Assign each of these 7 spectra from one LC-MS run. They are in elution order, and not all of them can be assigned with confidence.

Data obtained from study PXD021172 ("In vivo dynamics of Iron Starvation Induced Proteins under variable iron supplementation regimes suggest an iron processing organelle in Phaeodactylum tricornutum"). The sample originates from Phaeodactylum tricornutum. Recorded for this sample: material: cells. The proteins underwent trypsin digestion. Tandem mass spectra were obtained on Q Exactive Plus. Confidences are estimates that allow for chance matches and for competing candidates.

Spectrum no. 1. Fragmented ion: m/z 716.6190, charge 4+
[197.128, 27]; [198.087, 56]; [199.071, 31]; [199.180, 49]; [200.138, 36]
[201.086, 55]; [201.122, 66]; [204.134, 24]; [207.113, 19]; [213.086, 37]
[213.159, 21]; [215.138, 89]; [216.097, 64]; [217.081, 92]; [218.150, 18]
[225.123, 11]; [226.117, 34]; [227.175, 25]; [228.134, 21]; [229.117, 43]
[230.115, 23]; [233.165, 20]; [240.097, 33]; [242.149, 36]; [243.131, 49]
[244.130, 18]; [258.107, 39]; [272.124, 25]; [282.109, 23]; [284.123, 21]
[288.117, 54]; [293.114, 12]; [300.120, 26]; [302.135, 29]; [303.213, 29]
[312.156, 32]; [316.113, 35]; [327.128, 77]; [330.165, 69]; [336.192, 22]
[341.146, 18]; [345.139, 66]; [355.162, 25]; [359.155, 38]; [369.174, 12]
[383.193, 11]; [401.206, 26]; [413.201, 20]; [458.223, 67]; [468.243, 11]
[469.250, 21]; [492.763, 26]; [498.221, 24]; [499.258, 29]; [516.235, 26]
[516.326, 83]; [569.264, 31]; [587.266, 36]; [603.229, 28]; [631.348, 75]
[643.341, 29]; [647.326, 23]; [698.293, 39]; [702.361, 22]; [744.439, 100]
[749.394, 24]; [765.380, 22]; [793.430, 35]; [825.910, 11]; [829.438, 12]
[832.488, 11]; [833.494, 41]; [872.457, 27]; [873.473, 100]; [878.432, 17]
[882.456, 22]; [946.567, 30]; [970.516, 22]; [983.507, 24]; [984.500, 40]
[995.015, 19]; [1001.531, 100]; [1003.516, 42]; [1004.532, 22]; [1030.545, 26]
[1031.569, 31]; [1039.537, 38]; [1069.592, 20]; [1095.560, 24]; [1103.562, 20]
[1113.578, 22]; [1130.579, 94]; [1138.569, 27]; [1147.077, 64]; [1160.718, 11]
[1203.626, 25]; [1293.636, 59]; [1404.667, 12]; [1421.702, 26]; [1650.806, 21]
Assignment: (+57.02)-ASELLSEANKLTQQYEQELDNVRK
Probability correct: 0.70
Labelled peaks:
- 198.087: b(2)-H2O
- 216.097: b(2)
- 288.117: SEA internal
- 303.213: y(2)
- 312.156: SEL-H2O internal
- 327.128: b(3)-H2O
- 330.165: SEL internal
- 345.139: b(3)
- 401.206: LSEA internal
- 458.223: b(4)
- 492.763: y(8)-NH3++
- 516.326: y(4)
- 631.348: y(5)
- 647.326: y(10)++
- 702.361: y(11)-H2O++
- 744.439: y(6)
- 825.910: y(13)++
- 873.473: y(7)
- 882.456: y(14)++
- 984.500: y(8)-NH3
- 995.015: y(16)-NH3++
- 1001.531: y(8)
- 1003.516: y(16)++
- 1103.562: y(18)++
- 1130.579: y(9)
- 1138.569: y(19)-NH3++
- 1147.077: y(19)++
- 1203.626: y(20)++
- 1293.636: y(10)
- 1404.667: y(11)-NH3
- 1421.702: y(11)
- 1650.806: y(13)

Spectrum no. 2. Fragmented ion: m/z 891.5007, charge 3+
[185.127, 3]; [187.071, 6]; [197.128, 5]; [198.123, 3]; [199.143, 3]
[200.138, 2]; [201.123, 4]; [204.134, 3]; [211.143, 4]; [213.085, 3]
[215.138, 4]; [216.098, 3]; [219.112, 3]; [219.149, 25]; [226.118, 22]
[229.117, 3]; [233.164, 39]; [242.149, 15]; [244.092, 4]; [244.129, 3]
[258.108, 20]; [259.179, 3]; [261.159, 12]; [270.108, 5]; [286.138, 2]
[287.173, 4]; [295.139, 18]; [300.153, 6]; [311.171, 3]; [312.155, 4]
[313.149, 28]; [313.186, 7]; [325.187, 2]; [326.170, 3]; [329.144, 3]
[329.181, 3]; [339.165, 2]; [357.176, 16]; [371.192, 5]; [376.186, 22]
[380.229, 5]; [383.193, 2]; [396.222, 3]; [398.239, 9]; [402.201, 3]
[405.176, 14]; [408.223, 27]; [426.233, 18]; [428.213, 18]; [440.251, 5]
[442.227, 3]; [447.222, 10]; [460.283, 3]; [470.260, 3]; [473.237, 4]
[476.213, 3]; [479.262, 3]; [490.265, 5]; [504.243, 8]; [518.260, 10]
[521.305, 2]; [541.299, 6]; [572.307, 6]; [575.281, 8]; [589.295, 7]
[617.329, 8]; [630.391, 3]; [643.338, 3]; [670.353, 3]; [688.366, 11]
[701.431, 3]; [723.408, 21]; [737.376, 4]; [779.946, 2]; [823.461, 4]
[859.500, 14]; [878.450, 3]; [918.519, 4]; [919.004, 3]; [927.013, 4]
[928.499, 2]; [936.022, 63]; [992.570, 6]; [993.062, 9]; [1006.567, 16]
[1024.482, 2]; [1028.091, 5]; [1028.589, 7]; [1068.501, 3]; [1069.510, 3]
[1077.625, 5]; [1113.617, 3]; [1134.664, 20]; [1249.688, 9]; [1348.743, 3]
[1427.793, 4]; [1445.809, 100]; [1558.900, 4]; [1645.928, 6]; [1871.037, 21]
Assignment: FIDAAVAIPQSIPVDKFGTAAVTLAR via the M+1 peak
Probability correct: 0.99
From protein: SAP domain-containing protein (PHATRDRAFT_43037, B7FQE7)
Labelled peaks:
- 185.127: AI internal
- 187.071: DA internal
- 197.128: PV internal
- 198.123: PQ-CO internal
- 201.123: SI internal
- 211.143: IP internal
- 215.138: TL internal
- 216.098: QS internal
- 226.118: PQ internal
- 229.117: ID internal
- 233.164: a(2)
- 242.149: AAV internal
- 244.129: DK internal
- 258.108: DAA internal
- 261.159: b(2)
- 295.139: PQS-H2O internal
- 300.153: IDA internal
- 311.171: QSI-H2O internal
- 312.155: PVD internal
- 313.149: PQS internal
- 313.186: AAVA internal
- 329.181: QSI internal
- 357.176: DAAV internal
- 371.192: IDAA internal
- 376.186: b(3)
- 426.233: IPQS internal
- 440.251: PVDK internal
- 447.222: b(4)
- 460.283: y(4)
- 490.265: a(5)
- 518.260: b(5)
- 617.329: b(6)
- 630.391: y(6)
- 670.353: b(7)-H2O
- 688.366: b(7)
- 701.431: y(7)
- 723.408: y(14)++
- 779.946: y(15)++
- 823.461: y(16)++
- 859.500: y(9)
- 936.022: y(18)++
- 992.570: y(19)++
- 1006.567: y(10)
- 1028.091: y(20)++
- 1028.589: y(20)++ isotope
- 1077.625: y(21)++
- 1134.664: y(11)
- 1249.688: y(12)
- 1427.793: y(14)-H2O
- 1445.809: y(14)
- 1558.900: y(15)
- 1645.928: y(16)
- 1871.037: y(18)

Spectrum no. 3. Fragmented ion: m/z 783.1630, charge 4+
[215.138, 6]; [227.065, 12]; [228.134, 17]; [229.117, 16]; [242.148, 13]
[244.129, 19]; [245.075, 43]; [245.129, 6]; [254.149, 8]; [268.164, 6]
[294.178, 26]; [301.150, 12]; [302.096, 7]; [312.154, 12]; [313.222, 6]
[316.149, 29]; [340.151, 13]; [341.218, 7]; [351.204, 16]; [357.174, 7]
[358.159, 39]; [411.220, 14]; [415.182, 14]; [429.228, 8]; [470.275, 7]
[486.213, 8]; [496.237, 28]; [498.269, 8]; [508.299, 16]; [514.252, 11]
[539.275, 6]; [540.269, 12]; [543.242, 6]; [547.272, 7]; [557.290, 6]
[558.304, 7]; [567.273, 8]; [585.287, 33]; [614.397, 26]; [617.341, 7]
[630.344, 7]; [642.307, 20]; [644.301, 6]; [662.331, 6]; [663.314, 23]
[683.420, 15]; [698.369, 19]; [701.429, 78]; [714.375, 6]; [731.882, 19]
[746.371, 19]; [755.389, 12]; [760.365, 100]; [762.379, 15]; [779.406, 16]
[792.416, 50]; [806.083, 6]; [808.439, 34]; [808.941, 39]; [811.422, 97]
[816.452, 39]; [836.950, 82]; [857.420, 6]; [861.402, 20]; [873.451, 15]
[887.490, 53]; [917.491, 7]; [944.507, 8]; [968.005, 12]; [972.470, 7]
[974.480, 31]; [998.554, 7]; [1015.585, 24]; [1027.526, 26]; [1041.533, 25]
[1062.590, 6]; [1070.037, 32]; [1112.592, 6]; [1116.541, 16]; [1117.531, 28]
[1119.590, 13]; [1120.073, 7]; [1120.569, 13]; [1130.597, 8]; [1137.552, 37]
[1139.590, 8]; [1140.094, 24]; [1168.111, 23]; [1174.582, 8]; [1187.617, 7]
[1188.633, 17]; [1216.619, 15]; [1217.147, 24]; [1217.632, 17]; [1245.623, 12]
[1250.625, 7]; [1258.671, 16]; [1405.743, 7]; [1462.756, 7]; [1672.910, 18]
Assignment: EDLVGAIPPVGFFDPLGFAD(+57.02)KADSPTLKR
Probability correct: 0.70
Labelled peaks:
- 215.138: TL internal
- 227.065: b(2)-H2O
- 228.134: VGA internal
- 229.117: DL internal
- 242.148: GAI internal
- 245.075: b(2)
- 254.149: PVG internal
- 268.164: PLG internal
- 294.178: PPV internal
- 301.150: D(+57.02)K internal
- 340.151: b(3)-H2O
- 341.218: LVGA internal
- 351.204: PPVG internal
- 358.159: b(3)
- 496.237: b(5)-H2O
- 498.269: PPVGF internal
- 508.299: y(9)++
- 514.252: b(5)
- 557.290: a(6)
- 558.304: y(15)+++
- 567.273: b(6)-H2O
- 585.287: b(6)
- 614.397: y(5)
- 663.314: PVGFFD internal
- 683.420: y(6)-H2O
- 698.369: b(7)
- 701.429: y(6)
- 731.882: y(13)++
- 811.422: y(22)+++
- 816.452: y(7)
- 836.950: y(15)++
- 887.490: y(8)
- 968.005: y(17)++
- 998.554: y(9)-NH3
- 1015.585: y(9)
- 1041.533: y(18)++
- 1070.037: y(19)++
- 1119.590: y(20)++
- 1168.111: y(21)++
- 1187.617: y(10)
- 1216.619: y(22)++
- 1258.671: y(11)
- 1405.743: y(12)
- 1462.756: y(13)
- 1672.910: y(15)

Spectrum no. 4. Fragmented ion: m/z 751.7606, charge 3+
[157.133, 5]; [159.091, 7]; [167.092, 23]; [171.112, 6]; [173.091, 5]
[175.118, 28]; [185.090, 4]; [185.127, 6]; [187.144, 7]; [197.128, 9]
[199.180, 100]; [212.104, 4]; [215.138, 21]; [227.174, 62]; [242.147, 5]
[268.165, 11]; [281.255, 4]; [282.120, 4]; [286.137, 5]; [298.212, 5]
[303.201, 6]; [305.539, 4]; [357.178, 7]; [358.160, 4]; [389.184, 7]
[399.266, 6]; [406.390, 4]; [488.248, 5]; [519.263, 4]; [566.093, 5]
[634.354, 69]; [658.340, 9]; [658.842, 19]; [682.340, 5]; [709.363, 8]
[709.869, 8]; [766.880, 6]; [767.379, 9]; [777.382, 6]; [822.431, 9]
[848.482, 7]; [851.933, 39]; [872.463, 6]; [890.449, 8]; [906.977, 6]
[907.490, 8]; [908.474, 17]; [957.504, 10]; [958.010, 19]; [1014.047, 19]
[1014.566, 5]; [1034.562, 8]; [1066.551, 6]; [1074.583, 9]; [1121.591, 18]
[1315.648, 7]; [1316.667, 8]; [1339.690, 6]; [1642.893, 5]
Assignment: LLITAVDVLH(+57.02)SWTIPSFGVK
Probability correct: 0.40
Labelled peaks:
- 159.091: imm. W
- 171.112: AV internal
- 173.091: TA internal
- 185.090: PS internal
- 187.144: IT-CO internal
- 197.128: IT-H2O internal
- 199.180: a(2)
- 215.138: IT internal
- 227.174: b(2)
- 282.120: H(+57.02)S internal
- 286.137: AVD internal
- 303.201: y(3)
- 488.248: SWTI internal
- 634.354: y(6)
- 658.340: y(11)++
- 848.482: y(8)
- 906.977: y(16)++
- 957.504: y(17)++
- 958.010: y(17)++ isotope
- 1014.047: y(18)++
- 1034.562: y(9)
- 1121.591: y(10)

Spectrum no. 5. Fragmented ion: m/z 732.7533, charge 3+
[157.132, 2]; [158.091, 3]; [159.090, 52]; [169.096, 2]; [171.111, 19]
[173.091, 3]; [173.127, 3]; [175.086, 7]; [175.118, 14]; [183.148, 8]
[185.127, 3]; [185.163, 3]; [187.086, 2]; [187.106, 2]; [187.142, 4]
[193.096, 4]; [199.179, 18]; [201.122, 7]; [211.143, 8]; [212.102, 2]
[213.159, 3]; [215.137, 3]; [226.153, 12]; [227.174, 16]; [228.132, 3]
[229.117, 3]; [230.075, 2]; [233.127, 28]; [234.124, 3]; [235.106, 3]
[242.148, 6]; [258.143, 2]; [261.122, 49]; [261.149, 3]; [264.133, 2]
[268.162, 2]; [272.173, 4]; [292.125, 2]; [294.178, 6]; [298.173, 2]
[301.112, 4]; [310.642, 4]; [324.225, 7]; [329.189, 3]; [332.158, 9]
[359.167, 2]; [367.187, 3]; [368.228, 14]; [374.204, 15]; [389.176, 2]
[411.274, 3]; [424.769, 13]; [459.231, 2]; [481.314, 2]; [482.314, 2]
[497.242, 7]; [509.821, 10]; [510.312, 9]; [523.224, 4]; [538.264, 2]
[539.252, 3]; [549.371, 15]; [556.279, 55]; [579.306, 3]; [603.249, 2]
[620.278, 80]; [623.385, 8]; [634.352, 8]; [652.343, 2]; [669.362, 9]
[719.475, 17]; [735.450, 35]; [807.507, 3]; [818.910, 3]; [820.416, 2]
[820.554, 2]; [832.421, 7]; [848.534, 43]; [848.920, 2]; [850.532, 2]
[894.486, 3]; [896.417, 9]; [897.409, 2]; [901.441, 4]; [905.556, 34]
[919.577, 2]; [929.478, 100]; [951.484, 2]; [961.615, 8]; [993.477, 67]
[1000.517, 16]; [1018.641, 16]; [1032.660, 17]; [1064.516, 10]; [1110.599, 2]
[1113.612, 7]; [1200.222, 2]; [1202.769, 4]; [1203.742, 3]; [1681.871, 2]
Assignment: AVPKPLLWLLAPYLPGGM(+15.99)SR via the M+1 peak
Probability correct: 0.95
From protein: NAD-dependent epimerase/dehydratase domain-containing protein (PTTT1_LOCUS32753, A0A8J9S9Z5)
Labelled peaks:
- 158.091: y(1)-NH3
- 159.090: imm. W
- 171.111: b(2)
- 175.118: y(1)
- 212.102: PGG internal
- 268.162: b(3)
- 310.642: y(6)++
- 324.225: PLL internal
- 332.158: APY internal
- 367.187: y(7)++
- 374.204: PYL internal
- 459.231: y(5)-CH4SO
- 497.242: y(9)++
- 509.821: b(9)++
- 523.224: y(5)
- 549.371: PKPLL internal
- 556.279: y(6)-CH4SO
- 603.249: y(6)-NH3
- 620.278: y(6)
- 623.385: PLLWL internal
- 669.362: y(7)-CH4SO
- 719.475: b(7)
- 735.450: PKPLLW internal
- 832.421: y(8)-CH4SO
- 896.417: y(8)
- 905.556: b(8)
- 929.478: y(9)-CH4SO
- 993.477: y(9)
- 1000.517: y(10)-CH4SO
- 1018.641: b(9)
- 1064.516: y(10)
- 1202.769: b(11)

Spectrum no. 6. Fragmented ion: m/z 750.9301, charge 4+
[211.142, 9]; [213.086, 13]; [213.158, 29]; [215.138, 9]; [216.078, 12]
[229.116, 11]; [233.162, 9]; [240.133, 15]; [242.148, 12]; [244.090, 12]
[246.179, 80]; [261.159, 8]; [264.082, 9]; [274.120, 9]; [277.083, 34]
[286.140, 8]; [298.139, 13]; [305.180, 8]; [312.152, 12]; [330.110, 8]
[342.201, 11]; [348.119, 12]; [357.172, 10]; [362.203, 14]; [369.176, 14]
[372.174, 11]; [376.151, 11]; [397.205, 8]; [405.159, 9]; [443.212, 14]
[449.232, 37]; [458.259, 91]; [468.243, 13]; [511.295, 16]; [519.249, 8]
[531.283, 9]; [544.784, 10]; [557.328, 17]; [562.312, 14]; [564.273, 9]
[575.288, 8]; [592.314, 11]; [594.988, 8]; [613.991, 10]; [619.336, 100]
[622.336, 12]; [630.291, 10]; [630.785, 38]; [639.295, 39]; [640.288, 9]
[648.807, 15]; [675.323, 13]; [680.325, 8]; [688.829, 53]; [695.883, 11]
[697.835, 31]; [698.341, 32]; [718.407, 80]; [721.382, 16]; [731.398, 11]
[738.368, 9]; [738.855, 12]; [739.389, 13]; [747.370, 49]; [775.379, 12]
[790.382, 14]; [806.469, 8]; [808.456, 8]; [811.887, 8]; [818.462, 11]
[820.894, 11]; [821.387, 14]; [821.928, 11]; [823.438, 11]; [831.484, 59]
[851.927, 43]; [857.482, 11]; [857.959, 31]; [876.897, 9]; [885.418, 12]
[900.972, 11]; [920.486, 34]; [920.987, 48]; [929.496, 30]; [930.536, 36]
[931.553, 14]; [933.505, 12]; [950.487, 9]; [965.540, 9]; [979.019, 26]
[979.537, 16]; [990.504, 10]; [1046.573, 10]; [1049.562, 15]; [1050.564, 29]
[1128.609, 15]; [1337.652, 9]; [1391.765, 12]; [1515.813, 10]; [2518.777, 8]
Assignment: APAEVASIILQHVGQQASGVIVLVGLSGTGK via the M+1 peak
Probability correct: 0.99
From protein: (d)CMP kinase (PHATRDRAFT_46077, B7FZZ2)
Labelled peaks:
- 240.133: b(3)
- 298.139: PAE internal
- 305.180: y(3)
- 362.203: y(4)
- 369.176: b(4)
- 397.205: PAEV internal
- 449.232: y(5)
- 468.243: b(5)
- 562.312: y(6)
- 619.336: y(7)
- 718.407: y(8)
- 721.382: b(8)-H2O
- 739.389: b(8)
- 831.484: y(9)
- 857.482: b(17)++
- 900.972: b(18)++
- 920.486: b(19)-H2O++
- 920.987: b(19)-NH3++
- 929.496: b(19)++
- 979.019: b(20)++

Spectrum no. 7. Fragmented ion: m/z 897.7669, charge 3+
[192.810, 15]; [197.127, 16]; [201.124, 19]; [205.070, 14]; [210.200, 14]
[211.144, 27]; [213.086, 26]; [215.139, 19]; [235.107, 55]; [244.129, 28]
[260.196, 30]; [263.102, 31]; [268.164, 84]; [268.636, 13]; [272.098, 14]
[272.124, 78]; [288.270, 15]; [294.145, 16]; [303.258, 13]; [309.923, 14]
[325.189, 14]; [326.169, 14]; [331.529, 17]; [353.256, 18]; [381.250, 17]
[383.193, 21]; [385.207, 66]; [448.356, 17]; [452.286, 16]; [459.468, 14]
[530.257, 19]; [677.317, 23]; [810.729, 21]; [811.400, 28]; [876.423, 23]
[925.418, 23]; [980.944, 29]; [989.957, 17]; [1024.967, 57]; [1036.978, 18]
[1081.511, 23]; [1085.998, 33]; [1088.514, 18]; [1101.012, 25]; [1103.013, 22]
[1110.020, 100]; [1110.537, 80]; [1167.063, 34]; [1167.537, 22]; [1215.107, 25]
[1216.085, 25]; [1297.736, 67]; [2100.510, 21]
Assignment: unknown